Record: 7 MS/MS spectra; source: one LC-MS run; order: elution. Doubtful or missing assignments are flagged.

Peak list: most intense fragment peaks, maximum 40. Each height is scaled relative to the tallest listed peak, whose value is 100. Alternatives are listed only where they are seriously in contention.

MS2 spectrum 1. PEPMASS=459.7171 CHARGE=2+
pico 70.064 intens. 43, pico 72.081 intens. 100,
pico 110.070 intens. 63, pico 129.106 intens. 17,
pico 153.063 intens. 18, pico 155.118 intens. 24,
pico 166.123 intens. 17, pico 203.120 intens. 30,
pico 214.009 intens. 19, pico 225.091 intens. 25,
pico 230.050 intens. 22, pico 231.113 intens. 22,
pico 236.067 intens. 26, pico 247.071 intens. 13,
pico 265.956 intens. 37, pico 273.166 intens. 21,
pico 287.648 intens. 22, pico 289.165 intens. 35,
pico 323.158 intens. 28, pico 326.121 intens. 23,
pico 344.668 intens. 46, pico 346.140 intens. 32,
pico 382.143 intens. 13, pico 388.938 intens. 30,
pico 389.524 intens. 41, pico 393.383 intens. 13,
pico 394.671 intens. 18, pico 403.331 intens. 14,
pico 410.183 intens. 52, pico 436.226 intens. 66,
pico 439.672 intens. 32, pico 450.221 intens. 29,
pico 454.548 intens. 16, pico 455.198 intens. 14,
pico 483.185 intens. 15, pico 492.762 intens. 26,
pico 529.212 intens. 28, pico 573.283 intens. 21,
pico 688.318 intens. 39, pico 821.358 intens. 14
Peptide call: VMDHFGGR
ID confidence: confident
Precursor mass error: +2.0 ppm
Backbone bonds with an ion: 5 of 7
Source protein: Electron transfer flavoprotein (fixC, I3R4M1)
Position in protein: 337-344
Residues the ladder does not order: G6-R8
Peak annotations:
pico 70.064 intens. 43 "?", pico 72.081 intens. 100 "immonium V",
pico 110.070 intens. 63 "immonium H", pico 129.106 intens. 17 "?",
pico 153.063 intens. 18 "?", pico 155.118 intens. 24 "?",
pico 166.123 intens. 17 "?", pico 203.120 intens. 30 "a2",
pico 214.009 intens. 19 "?", pico 225.091 intens. 25 "?",
pico 230.050 intens. 22 "?", pico 231.113 intens. 22 "b2",
pico 236.067 intens. 26 "?", pico 247.071 intens. 13 "?",
pico 265.956 intens. 37 "?", pico 273.166 intens. 21 "?",
pico 287.648 intens. 22 "?", pico 289.165 intens. 35 "y3",
pico 323.158 intens. 28 "?", pico 326.121 intens. 23 "?",
pico 344.668 intens. 46 "y6(2+)", pico 346.140 intens. 32 "b3",
pico 382.143 intens. 13 "?", pico 388.938 intens. 30 "?",
pico 389.524 intens. 41 "?", pico 393.383 intens. 13 "?",
pico 394.671 intens. 18 "?", pico 403.331 intens. 14 "?",
pico 410.183 intens. 52 "y7(2+)", pico 436.226 intens. 66 "y4",
pico 439.672 intens. 32 "?", pico 450.221 intens. 29 "?",
pico 454.548 intens. 16 "?", pico 455.198 intens. 14 "?",
pico 483.185 intens. 15 "?", pico 492.762 intens. 26 "?",
pico 529.212 intens. 28 "?", pico 573.283 intens. 21 "y5",
pico 688.318 intens. 39 "y6", pico 821.358 intens. 14 "?"

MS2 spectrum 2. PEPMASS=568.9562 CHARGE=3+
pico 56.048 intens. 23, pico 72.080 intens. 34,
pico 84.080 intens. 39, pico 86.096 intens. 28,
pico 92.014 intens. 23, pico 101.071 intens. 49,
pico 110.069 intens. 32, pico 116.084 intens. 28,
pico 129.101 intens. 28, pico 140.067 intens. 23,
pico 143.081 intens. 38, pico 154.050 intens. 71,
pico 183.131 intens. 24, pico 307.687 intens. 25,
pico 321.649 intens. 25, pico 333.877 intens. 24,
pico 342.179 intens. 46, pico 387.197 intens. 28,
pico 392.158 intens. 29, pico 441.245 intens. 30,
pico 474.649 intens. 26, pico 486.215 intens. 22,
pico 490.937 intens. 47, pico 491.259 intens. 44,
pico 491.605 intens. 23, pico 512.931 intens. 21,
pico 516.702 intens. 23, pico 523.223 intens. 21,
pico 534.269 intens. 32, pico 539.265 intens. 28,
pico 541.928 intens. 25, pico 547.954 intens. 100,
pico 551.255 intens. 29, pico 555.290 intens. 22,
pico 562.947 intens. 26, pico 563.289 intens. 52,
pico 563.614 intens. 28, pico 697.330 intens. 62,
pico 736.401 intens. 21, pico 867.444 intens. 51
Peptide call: SM(+15.99)HQGIEFQKQVTR
ID confidence: tentative
Peak annotations:
pico 56.048 intens. 23 "?", pico 72.080 intens. 34 "immonium V",
pico 84.080 intens. 39 "immonium K-NH3", pico 86.096 intens. 28 "immonium L/I",
pico 92.014 intens. 23 "?", pico 101.071 intens. 49 "immonium Q",
pico 110.069 intens. 32 "immonium H", pico 116.084 intens. 28 "?",
pico 129.101 intens. 28 "?", pico 140.067 intens. 23 "?",
pico 143.081 intens. 38 "?", pico 154.050 intens. 71 "?",
pico 183.131 intens. 24 "?", pico 307.687 intens. 25 "y5-NH3(2+)",
pico 321.649 intens. 25 "?", pico 333.877 intens. 24 "?",
pico 342.179 intens. 46 "?", pico 387.197 intens. 28 "?",
pico 392.158 intens. 29 "?", pico 441.245 intens. 30 "?",
pico 474.649 intens. 26 "?", pico 486.215 intens. 22 "?",
pico 490.937 intens. 47 "?", pico 491.259 intens. 44 "?",
pico 491.605 intens. 23 "?", pico 512.931 intens. 21 "?",
pico 516.702 intens. 23 "?", pico 523.223 intens. 21 "?",
pico 534.269 intens. 32 "?", pico 539.265 intens. 28 "?",
pico 541.928 intens. 25 "?", pico 547.954 intens. 100 "?",
pico 551.255 intens. 29 "?", pico 555.290 intens. 22 "?",
pico 562.947 intens. 26 "p-H2O(3+)", pico 563.289 intens. 52 "p-NH3(3+)",
pico 563.614 intens. 28 "?", pico 697.330 intens. 62 "?",
pico 736.401 intens. 21 "?", pico 867.444 intens. 51 "?"

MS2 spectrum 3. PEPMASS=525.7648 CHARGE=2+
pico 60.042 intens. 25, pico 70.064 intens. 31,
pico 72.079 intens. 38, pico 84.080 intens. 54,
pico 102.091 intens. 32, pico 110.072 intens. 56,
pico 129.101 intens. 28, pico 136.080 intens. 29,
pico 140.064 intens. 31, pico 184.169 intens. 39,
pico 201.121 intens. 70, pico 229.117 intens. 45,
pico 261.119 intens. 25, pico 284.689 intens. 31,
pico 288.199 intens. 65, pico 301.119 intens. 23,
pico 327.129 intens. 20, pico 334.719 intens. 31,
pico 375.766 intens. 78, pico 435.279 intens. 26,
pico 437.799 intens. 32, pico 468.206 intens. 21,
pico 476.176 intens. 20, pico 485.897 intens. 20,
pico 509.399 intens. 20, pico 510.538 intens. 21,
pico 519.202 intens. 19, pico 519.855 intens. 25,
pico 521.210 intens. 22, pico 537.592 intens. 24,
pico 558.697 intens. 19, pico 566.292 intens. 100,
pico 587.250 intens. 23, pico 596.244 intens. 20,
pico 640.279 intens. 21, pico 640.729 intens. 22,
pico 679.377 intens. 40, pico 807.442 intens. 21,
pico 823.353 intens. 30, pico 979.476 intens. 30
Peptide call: AGDQLYDIR
ID confidence: confident
Precursor mass error: +0.8 ppm
Backbone bonds with an ion: 5 of 8
Source protein: Sulfatase (yidJ, I3R1T9)
Position in protein: 392-400
Residues the ladder does not order: G2-D3, Y6-D7, I8-R9
Peak annotations:
pico 60.042 intens. 25 "?", pico 70.064 intens. 31 "?",
pico 72.079 intens. 38 "?", pico 84.080 intens. 54 "?",
pico 102.091 intens. 32 "?", pico 110.072 intens. 56 "?",
pico 129.101 intens. 28 "?", pico 136.080 intens. 29 "?",
pico 140.064 intens. 31 "?", pico 184.169 intens. 39 "?",
pico 201.121 intens. 70 "?", pico 229.117 intens. 45 "?",
pico 261.119 intens. 25 "?", pico 284.689 intens. 31 "?",
pico 288.199 intens. 65 "y2", pico 301.119 intens. 23 "?",
pico 327.129 intens. 20 "?", pico 334.719 intens. 31 "?",
pico 375.766 intens. 78 "?", pico 435.279 intens. 26 "?",
pico 437.799 intens. 32 "?", pico 468.206 intens. 21 "b5-NH3",
pico 476.176 intens. 20 "?", pico 485.897 intens. 20 "?",
pico 509.399 intens. 20 "?", pico 510.538 intens. 21 "?",
pico 519.202 intens. 19 "?", pico 519.855 intens. 25 "?",
pico 521.210 intens. 22 "?", pico 537.592 intens. 24 "?",
pico 558.697 intens. 19 "?", pico 566.292 intens. 100 "y4",
pico 587.250 intens. 23 "?", pico 596.244 intens. 20 "?",
pico 640.279 intens. 21 "?", pico 640.729 intens. 22 "?",
pico 679.377 intens. 40 "y5", pico 807.442 intens. 21 "y6",
pico 823.353 intens. 30 "?", pico 979.476 intens. 30 "y8"

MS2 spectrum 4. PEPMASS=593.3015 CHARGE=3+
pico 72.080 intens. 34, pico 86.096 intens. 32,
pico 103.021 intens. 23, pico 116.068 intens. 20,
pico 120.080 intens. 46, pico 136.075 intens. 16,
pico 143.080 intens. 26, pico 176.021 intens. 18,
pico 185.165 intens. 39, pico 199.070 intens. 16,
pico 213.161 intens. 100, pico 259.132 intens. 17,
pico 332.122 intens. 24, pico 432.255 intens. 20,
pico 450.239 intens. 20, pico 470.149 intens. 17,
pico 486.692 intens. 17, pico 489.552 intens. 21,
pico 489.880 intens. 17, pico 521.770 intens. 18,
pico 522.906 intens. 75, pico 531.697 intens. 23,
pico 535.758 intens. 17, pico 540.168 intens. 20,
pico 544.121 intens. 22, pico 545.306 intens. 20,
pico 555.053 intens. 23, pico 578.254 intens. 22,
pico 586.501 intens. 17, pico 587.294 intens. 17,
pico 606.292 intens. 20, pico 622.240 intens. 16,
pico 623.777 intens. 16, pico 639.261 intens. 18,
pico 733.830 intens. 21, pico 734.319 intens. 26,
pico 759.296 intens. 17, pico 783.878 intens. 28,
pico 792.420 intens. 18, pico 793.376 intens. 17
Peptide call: LVVHEDVYDEFKER
ID confidence: fairly confident
Precursor mass error: +8.1 ppm
Backbone bonds with an ion: 5 of 13
Source protein: Aldehyde dehydrogenase (putA, I3R3V2)
Position in protein: 290-303
Residues the ladder does not order: L1-V2, H4-V7, Y8-D9, E10-F11, K12-R14
Peak annotations:
pico 72.080 intens. 34 "immonium V", pico 86.096 intens. 32 "immonium L/I",
pico 103.021 intens. 23 "?", pico 116.068 intens. 20 "?",
pico 120.080 intens. 46 "immonium F", pico 136.075 intens. 16 "immonium Y",
pico 143.080 intens. 26 "?", pico 176.021 intens. 18 "?",
pico 185.165 intens. 39 "a2", pico 199.070 intens. 16 "?",
pico 213.161 intens. 100 "b2", pico 259.132 intens. 17 "?",
pico 332.122 intens. 24 "?", pico 432.255 intens. 20 "y3",
pico 450.239 intens. 20 "?", pico 470.149 intens. 17 "?",
pico 486.692 intens. 17 "?", pico 489.552 intens. 21 "y11(3+)",
pico 489.880 intens. 17 "?", pico 521.770 intens. 18 "?",
pico 522.906 intens. 75 "?", pico 531.697 intens. 23 "?",
pico 535.758 intens. 17 "b9(2+)", pico 540.168 intens. 20 "?",
pico 544.121 intens. 22 "?", pico 545.306 intens. 20 "?",
pico 555.053 intens. 23 "?", pico 578.254 intens. 22 "?",
pico 586.501 intens. 17 "?", pico 587.294 intens. 17 "p-H2O(3+)",
pico 606.292 intens. 20 "?", pico 622.240 intens. 16 "?",
pico 623.777 intens. 16 "?", pico 639.261 intens. 18 "?",
pico 733.830 intens. 21 "y11(2+)", pico 734.319 intens. 26 "?",
pico 759.296 intens. 17 "?", pico 783.878 intens. 28 "?",
pico 792.420 intens. 18 "b7", pico 793.376 intens. 17 "b13-H2O(2+)"

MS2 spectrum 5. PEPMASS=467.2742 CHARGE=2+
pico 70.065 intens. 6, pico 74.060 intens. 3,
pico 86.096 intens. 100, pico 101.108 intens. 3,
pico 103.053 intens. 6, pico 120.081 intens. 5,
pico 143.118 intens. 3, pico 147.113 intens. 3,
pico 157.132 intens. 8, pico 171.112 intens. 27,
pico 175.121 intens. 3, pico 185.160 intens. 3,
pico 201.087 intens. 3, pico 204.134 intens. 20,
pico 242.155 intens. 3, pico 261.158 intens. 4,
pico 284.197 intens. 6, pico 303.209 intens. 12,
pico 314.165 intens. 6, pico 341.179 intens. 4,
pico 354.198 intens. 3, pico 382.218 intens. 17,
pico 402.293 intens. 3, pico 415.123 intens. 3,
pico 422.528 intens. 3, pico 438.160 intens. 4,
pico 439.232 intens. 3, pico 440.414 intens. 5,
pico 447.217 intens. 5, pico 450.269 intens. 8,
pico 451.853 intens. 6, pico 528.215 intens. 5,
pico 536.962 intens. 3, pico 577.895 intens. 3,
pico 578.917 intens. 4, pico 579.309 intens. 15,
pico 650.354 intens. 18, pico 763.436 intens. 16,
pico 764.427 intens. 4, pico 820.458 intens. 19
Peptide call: LGLAEFVGK
ID confidence: confident
Precursor mass error: +0.8 ppm
Backbone bonds with an ion: 7 of 8
Source protein: Phosphodiesterase (HFX_1589, I3R4Y5)
Position in protein: 326-334
Residues the ladder does not order: F6-V7
Peak annotations:
pico 70.065 intens. 6 "?", pico 74.060 intens. 3 "?",
pico 86.096 intens. 100 "immonium L/I", pico 101.108 intens. 3 "immonium K",
pico 103.053 intens. 6 "?", pico 120.081 intens. 5 "immonium F",
pico 143.118 intens. 3 "a2", pico 147.113 intens. 3 "y1",
pico 157.132 intens. 8 "?", pico 171.112 intens. 27 "b2",
pico 175.121 intens. 3 "?", pico 185.160 intens. 3 "?",
pico 201.087 intens. 3 "int(AE)", pico 204.134 intens. 20 "y2",
pico 242.155 intens. 3 "?", pico 261.158 intens. 4 "?",
pico 284.197 intens. 6 "b3", pico 303.209 intens. 12 "?",
pico 314.165 intens. 6 "?", pico 341.179 intens. 4 "?",
pico 354.198 intens. 3 "?", pico 382.218 intens. 17 "y7(2+)",
pico 402.293 intens. 3 "?", pico 415.123 intens. 3 "?",
pico 422.528 intens. 3 "?", pico 438.160 intens. 4 "?",
pico 439.232 intens. 3 "?", pico 440.414 intens. 5 "?",
pico 447.217 intens. 5 "?", pico 450.269 intens. 8 "y4",
pico 451.853 intens. 6 "?", pico 528.215 intens. 5 "?",
pico 536.962 intens. 3 "?", pico 577.895 intens. 3 "?",
pico 578.917 intens. 4 "?", pico 579.309 intens. 15 "y5",
pico 650.354 intens. 18 "y6", pico 763.436 intens. 16 "y7",
pico 764.427 intens. 4 "?", pico 820.458 intens. 19 "y8"

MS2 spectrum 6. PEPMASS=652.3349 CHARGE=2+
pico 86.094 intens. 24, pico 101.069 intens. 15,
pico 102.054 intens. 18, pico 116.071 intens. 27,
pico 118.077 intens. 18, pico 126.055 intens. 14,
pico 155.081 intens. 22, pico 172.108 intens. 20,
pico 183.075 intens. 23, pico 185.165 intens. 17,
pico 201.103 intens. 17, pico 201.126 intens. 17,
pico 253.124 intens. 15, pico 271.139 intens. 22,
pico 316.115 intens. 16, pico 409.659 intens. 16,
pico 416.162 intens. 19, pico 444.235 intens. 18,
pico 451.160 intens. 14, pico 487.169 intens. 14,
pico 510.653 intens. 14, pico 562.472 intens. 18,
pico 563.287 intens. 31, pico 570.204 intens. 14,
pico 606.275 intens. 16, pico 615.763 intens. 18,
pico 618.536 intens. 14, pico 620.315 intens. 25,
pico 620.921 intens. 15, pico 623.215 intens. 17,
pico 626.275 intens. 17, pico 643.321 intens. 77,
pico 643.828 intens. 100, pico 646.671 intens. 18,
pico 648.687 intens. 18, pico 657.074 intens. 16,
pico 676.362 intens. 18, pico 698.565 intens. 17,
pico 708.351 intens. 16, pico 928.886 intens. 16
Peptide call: QAAEDILGMDLK
ID confidence: fairly confident
Precursor mass error: +4.8 ppm
Backbone bonds with an ion: 3 of 11
Source protein: Succinate--CoA ligase [ADP-forming] subunit beta (sucC, I3R7E5)
Position in protein: 70-81
Residues the ladder does not order: Q1-A3, E4-I6, G8-K12
Peak annotations:
pico 86.094 intens. 24 "immonium L/I", pico 101.069 intens. 15 "?",
pico 102.054 intens. 18 "immonium E", pico 116.071 intens. 27 "?",
pico 118.077 intens. 18 "?", pico 126.055 intens. 14 "?",
pico 155.081 intens. 22 "?", pico 172.108 intens. 20 "a2",
pico 183.075 intens. 23 "b2-NH3", pico 185.165 intens. 17 "?",
pico 201.103 intens. 17 "?", pico 201.126 intens. 17 "?",
pico 253.124 intens. 15 "?", pico 271.139 intens. 22 "b3",
pico 316.115 intens. 16 "int(AED)", pico 409.659 intens. 16 "?",
pico 416.162 intens. 19 "?", pico 444.235 intens. 18 "y8-NH3(2+)",
pico 451.160 intens. 14 "?", pico 487.169 intens. 14 "?",
pico 510.653 intens. 14 "?", pico 562.472 intens. 18 "?",
pico 563.287 intens. 31 "y5", pico 570.204 intens. 14 "?",
pico 606.275 intens. 16 "?", pico 615.763 intens. 18 "?",
pico 618.536 intens. 14 "?", pico 620.315 intens. 25 "?",
pico 620.921 intens. 15 "?", pico 623.215 intens. 17 "?",
pico 626.275 intens. 17 "?", pico 643.321 intens. 77 "p-H2O(2+)",
pico 643.828 intens. 100 "p-NH3(2+)", pico 646.671 intens. 18 "?",
pico 648.687 intens. 18 "?", pico 657.074 intens. 16 "?",
pico 676.362 intens. 18 "y6", pico 698.565 intens. 17 "?",
pico 708.351 intens. 16 "?", pico 928.886 intens. 16 "?"

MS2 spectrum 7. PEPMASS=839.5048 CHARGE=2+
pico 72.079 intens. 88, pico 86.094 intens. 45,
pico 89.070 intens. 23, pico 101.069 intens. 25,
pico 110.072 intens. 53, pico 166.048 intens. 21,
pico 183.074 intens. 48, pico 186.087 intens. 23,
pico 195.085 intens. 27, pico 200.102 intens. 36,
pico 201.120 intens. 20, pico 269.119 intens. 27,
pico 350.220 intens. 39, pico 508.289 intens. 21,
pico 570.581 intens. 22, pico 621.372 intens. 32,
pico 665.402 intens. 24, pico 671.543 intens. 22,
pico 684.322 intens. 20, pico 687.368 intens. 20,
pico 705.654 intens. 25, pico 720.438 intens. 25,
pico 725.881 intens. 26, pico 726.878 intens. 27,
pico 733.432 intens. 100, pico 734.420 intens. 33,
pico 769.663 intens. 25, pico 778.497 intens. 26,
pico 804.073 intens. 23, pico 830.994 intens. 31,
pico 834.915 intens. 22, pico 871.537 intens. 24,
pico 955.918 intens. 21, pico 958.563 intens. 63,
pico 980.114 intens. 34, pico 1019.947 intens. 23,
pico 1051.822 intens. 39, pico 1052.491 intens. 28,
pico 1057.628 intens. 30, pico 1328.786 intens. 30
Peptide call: IVHGTLVSGLISAALAR
ID confidence: fairly confident
Precursor mass error: +0.8 ppm
Backbone bonds with an ion: 6 of 16
Residues the ladder does not order: I1-V2, G4-T5, G9-R17
Peak annotations:
pico 72.079 intens. 88 "immonium V", pico 86.094 intens. 45 "immonium L/I",
pico 89.070 intens. 23 "?", pico 101.069 intens. 25 "?",
pico 110.072 intens. 53 "immonium H", pico 166.048 intens. 21 "?",
pico 183.074 intens. 48 "?", pico 186.087 intens. 23 "?",
pico 195.085 intens. 27 "?", pico 200.102 intens. 36 "?",
pico 201.120 intens. 20 "?", pico 269.119 intens. 27 "?",
pico 350.220 intens. 39 "b3", pico 508.289 intens. 21 "b5",
pico 570.581 intens. 22 "?", pico 621.372 intens. 32 "b6",
pico 665.402 intens. 24 "?", pico 671.543 intens. 22 "?",
pico 684.322 intens. 20 "?", pico 687.368 intens. 20 "?",
pico 705.654 intens. 25 "?", pico 720.438 intens. 25 "b7",
pico 725.881 intens. 26 "?", pico 726.878 intens. 27 "?",
pico 733.432 intens. 100 "y15(2+)", pico 734.420 intens. 33 "?",
pico 769.663 intens. 25 "?", pico 778.497 intens. 26 "?",
pico 804.073 intens. 23 "?", pico 830.994 intens. 31 "p-NH3(2+)",
pico 834.915 intens. 22 "?", pico 871.537 intens. 24 "y9",
pico 955.918 intens. 21 "?", pico 958.563 intens. 63 "y10",
pico 980.114 intens. 34 "?", pico 1019.947 intens. 23 "?",
pico 1051.822 intens. 39 "?", pico 1052.491 intens. 28 "?",
pico 1057.628 intens. 30 "y11", pico 1328.786 intens. 30 "y14"

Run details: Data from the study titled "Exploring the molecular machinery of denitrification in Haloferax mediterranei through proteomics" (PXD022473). The sample under study is from Haloferax mediterranei ATCC 33500. The sample: strain: R-4 (ATCC 33500); material: membrane fraction (detergent micelles); genotype: wild type; treatment: anaerobic with 50 mM nitrate (denitrifying); time: 6 days anaerobic incubation; medium: 20% salt water with 0.5% yeast extract; extract: Triton X-100 solubilised membrane proteins; method: reversed-phase peptide LC, positive ESI QTOF, Auto MS/MS. Proteins were cut into peptides with trypsin. Method used for fragmentation: CID.